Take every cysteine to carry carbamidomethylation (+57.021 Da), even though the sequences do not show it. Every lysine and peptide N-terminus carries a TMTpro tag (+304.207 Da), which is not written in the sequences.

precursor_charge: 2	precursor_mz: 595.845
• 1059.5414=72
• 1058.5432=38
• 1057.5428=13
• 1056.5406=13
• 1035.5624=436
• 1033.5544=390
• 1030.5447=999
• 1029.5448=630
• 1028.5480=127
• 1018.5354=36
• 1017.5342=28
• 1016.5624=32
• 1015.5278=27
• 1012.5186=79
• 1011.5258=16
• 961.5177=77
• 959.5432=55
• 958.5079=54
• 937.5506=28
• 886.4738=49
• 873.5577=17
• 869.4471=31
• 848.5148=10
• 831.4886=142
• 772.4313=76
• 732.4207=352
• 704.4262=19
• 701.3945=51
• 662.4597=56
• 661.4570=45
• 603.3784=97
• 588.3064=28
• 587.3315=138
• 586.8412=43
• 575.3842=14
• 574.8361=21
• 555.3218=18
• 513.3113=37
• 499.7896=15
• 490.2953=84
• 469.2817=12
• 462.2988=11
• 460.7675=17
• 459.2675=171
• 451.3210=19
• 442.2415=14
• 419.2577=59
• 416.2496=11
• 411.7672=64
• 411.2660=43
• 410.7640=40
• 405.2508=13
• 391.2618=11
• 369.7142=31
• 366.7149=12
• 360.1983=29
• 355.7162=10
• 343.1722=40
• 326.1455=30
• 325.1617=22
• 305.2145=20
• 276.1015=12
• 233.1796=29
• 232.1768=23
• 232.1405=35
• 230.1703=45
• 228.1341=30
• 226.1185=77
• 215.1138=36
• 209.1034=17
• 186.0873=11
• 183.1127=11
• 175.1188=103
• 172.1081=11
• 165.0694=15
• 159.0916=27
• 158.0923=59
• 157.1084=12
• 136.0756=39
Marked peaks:
732.42	b4
459.27	y4
831.49	b5
587.33	precursor-NH3++
175.12	y1
603.38	b3
490.30	b2
772.43	y7
158.09	y1-NH3
419.26	b1
959.54	b6
701.39	y6
586.84	precursor-H2O++
343.17	y3-NH3
215.11	y2-NH3
232.14	y2
1016.56	b7
360.20	y3
588.31	y5
305.21	cleaved tag
704.43	a4
575.38	a3
442.24	y4-NH3
157.11	y1-H2O
462.30	a2
391.26	a1
Best match: NALEVQGR
How sure: almost certain
Alternatives: none
Elemental formula: C44[13C]7H88N14[15N]2O16; Theoretical neutral mass: 1189.6740 Da; Bond coverage: 7 of 7; Protein match: ATP synthase F(1) complex catalytic subunit beta, mitochondrial (Atp5f1b, P56480); Taxon: Mus musculus; Observed mass: 1189.675 Da; Cleavage: one end was not made by the enzyme; Order not shown by the fragments: none

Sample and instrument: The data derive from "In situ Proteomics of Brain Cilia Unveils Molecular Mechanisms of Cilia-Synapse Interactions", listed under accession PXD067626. The sample was taken from Mus musculus. Experimental condition: extract: streptavidin-enriched biotinylated proteins; fraction: fraction 4. The peptides come from proteins digested with trypsin. Precursors were fragmented using HCD.